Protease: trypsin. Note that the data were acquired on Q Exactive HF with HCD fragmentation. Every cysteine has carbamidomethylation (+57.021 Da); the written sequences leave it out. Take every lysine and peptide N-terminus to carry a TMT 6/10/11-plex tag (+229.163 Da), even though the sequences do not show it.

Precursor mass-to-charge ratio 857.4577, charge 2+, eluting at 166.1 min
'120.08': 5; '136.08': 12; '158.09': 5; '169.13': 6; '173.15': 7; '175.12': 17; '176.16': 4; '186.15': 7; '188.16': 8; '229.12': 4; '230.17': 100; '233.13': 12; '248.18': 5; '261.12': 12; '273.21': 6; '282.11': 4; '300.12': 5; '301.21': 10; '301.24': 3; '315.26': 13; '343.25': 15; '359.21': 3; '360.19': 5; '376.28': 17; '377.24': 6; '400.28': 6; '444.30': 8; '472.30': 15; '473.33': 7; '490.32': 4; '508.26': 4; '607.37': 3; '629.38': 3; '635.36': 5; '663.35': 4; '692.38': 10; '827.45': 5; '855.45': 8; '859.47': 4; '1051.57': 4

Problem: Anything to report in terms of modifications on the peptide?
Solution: Nope.

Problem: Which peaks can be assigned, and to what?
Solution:
- Y immonium, 136.08
- y1-NH3+, 158.09
- y1+, 175.12
- intact tag, 230.17
- a1+, 315.26
- b1+, 343.25
- internal YPV, 360.19
- a2+, 444.30
- b2+, 472.30
- a3+, 607.37
- b3+, 635.36
- y5+, 663.35
- b4+, 692.38
- a5+, 827.45
- b5+, 855.45
- y7+, 859.47
- b7+, 1051.57

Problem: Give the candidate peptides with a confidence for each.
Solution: LEYGYPVPYVER
Certainty: 0.99

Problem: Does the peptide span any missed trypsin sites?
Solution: Zero.

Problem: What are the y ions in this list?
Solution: y1, y5 and y7.